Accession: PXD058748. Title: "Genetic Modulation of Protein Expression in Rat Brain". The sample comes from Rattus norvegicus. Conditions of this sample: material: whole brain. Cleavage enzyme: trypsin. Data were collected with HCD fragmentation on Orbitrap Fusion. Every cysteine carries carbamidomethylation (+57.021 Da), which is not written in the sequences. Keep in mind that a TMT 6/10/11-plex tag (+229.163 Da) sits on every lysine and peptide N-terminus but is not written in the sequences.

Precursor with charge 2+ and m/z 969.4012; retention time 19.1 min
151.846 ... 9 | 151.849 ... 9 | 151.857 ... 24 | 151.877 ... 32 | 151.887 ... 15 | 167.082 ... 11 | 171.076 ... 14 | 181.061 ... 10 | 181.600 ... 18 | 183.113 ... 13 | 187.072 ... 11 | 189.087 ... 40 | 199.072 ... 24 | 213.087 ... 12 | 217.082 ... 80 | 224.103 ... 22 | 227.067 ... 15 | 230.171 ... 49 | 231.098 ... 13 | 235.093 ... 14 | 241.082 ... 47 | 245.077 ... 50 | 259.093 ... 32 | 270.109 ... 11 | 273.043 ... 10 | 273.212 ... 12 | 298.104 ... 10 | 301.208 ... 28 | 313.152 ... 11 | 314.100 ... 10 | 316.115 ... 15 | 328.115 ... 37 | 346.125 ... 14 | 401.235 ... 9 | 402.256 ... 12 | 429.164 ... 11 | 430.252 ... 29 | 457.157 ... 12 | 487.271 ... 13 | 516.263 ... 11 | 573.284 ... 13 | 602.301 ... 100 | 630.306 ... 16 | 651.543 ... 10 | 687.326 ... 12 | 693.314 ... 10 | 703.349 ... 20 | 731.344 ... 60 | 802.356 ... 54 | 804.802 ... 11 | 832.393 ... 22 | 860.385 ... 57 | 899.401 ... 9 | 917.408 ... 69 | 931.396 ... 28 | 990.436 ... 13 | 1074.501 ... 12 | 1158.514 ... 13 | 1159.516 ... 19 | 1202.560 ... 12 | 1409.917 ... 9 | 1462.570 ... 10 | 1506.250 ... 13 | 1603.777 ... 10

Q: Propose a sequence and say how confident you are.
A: AEGDEEGPSGASEEEDT (prob. 99%)

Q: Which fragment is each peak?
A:
217.082: y2-H2O
230.171: whole tag
235.093: y2
273.212: a1
298.104: int(EEG-H2O)
301.208: b1
313.152: int(PSGA)
316.115: int(EEG)
346.125: y3-H2O
402.256: a2
430.252: b2
487.271: b3
602.301: b4
703.349: a5
731.344: b5
832.393: a6
860.385: b6
899.401: b7-H2O
917.408: b7
1158.514: b10
1159.516: b10 isotope

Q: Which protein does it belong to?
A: Tripartite motif-containing protein 44 (Trim44, Q6QA27), residues 328 to 344.

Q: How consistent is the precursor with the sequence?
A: Calculated m/z 969.4003 implies an error of +0.9 ppm.